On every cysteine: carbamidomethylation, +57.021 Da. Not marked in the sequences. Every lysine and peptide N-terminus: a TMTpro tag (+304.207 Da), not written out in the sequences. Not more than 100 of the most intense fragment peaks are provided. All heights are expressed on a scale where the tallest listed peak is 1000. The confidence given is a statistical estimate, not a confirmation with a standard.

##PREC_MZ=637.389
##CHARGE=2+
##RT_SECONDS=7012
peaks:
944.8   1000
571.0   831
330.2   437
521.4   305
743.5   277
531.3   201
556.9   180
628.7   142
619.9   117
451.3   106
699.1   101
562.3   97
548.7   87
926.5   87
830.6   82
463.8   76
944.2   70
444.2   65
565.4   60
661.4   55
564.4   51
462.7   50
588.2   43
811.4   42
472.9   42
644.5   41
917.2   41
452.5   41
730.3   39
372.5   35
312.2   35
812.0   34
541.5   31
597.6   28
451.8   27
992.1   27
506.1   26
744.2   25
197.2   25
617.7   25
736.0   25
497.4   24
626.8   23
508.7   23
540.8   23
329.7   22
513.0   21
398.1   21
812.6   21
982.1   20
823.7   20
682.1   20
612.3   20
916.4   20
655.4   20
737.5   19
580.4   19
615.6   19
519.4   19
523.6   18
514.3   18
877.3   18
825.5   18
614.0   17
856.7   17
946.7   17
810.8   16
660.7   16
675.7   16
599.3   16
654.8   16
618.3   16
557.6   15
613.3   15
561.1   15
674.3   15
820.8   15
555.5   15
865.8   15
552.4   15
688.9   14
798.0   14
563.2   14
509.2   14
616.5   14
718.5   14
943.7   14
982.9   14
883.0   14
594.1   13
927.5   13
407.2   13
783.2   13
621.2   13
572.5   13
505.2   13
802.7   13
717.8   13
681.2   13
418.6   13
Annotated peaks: y3-H2O at 312.2 | y3 at 330.2 | y4 at 444.2 | y5 at 531.3 | parent-H2O^2+ at 628.7 | b3 at 644.5 | b4 at 743.5 | b5 at 830.6 | b6-H2O at 926.5 | b6-H2O isotope at 927.5 | b6 at 944.8
Candidate: LLIVSNPVD
Confidence: 0.99
PTMs: only the fixed ones
Formula: C52[13C]7H101N11[15N]2O17
Monoisotopic mass: 1272.7614 Da
Protein match: L-lactate dehydrogenase A chain (Ldha, P06151)
Position in protein: 133-141
Protein's organism: Mus musculus

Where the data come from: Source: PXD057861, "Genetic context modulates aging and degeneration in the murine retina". organism=Mus musculus. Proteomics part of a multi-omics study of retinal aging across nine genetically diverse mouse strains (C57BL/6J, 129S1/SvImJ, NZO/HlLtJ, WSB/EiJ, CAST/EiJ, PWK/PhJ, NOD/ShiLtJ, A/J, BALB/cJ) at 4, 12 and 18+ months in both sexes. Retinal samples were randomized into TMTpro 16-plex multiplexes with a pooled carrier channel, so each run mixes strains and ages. Half retinas extracted in methanol:acetonitrile:water, protein pellets resolubilized, reduced, alkylated, trypsin digested, C18 cleaned, TMTpro 16-plex labelled with pooled carrier; nanoLC 180 min on Orbitrap Eclipse with FAIMS, SPS MS3 real-time search, positive mode. Digest: trypsin. Instrument: Orbitrap Eclipse, CID. MS2 resolution: low (0.5 m/z tolerance).